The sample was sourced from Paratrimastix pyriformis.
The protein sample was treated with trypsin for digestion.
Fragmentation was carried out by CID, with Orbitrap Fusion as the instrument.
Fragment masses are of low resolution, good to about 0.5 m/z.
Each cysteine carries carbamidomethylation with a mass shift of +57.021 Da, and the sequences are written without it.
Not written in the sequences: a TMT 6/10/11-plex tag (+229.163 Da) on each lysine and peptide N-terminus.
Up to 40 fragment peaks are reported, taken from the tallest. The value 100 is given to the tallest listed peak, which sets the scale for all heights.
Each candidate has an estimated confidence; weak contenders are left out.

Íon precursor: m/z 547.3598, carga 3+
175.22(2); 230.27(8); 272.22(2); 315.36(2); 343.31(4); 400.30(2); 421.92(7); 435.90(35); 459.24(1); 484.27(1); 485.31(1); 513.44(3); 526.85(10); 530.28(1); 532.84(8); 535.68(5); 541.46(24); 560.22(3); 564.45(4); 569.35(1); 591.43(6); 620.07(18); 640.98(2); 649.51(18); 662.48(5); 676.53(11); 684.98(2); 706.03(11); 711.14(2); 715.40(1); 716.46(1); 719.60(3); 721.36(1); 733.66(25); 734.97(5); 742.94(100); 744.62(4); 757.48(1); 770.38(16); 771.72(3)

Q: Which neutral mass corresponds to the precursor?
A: 1639.058 Da = 3 × (m/z − 1.00728).

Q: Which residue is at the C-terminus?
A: Arginine (R)

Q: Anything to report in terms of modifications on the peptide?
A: Modifications to report: none.

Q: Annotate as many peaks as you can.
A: 175.22 [y1 +R]; 230.27 [y4^2 +GIN]; 560.22 [y5 +T]; 770.38 [y7 +PI]; 564.45 [y8^2 +K]; 649.51 [y10^2 +GL]; 343.31 [b1 +L]; 513.44 [b3 +GL]; 435.90 [b4^2 +K]; 591.43 [b7^2 +PIT]; 620.07 [b8^2 +G]; 676.53 [b9^2 +I]; 733.66 [b10^2 +N]; 315.36 [a1]

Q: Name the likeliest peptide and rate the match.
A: LGLKPITGINR (confidence 99%)

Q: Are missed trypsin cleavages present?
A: Missed sites: 0.

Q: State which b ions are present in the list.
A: b1, b3, b4, b7, b8, b9 and b10.

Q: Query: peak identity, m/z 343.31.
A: m/z 343.31 corresponds to b1, i.e. the first residue (L), charge 1+.